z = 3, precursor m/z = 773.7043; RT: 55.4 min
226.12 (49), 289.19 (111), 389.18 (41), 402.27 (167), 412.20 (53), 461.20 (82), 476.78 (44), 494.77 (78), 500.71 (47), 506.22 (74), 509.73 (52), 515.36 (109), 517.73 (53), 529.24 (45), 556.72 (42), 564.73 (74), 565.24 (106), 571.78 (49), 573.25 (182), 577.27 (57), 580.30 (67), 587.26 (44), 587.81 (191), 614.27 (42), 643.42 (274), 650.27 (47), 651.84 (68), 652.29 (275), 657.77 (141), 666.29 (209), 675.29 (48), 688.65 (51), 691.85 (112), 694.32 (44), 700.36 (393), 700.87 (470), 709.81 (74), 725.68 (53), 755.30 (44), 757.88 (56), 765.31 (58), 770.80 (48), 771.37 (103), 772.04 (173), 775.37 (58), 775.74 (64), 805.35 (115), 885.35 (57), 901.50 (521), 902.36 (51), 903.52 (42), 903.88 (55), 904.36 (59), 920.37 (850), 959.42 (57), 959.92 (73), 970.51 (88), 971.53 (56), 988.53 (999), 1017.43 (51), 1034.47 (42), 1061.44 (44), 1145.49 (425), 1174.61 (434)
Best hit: FKDDANNDPQWSEEQLIAAK
Estimated probability: 99%
Next best: nothing close
PTMs: none
Molecular formula: C101H151N27O36
Calculated monoisotopic mass: 2318.0815 Da
Precursor error: +4.1 ppm
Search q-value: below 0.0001
Cleavage: one end was not made by the enzyme
Peak assignments: y9 at 988.53; b8 at 920.37; y8 at 901.50; y12^2 isotope at 700.87; y10 at 1174.61; b10 at 1145.49; y12^2 at 700.36; y6 at 643.42; b11^2 at 666.29; y10^2 at 587.81; b10^2 at 573.25; y4 at 402.27; b11-NH3^2 at 657.77; b7 at 805.35; y12-NH3^2 at 691.85; y3 at 289.19; y5 at 515.36; y9-H2O at 970.51; y9^2 at 494.77; b4 at 506.22; b10-NH3^2 at 564.73; b12^2 at 709.81; b16^2 isotope at 959.92; y11^2 at 651.84; b16^2 at 959.42; y13^2 at 757.88; int PQW at 412.20; b8-H2O at 902.36; b9 at 1017.43; b9-NH3^2 at 500.71

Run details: Sample: Homo sapiens. Experimental condition: material: cerebral cortex; clinical group: chronic traumatic encephalopathy; extract: sarkosyl-insoluble fraction. Enzyme used for proteolysis: trypsin. Analysis was carried out on timsTOF Pro.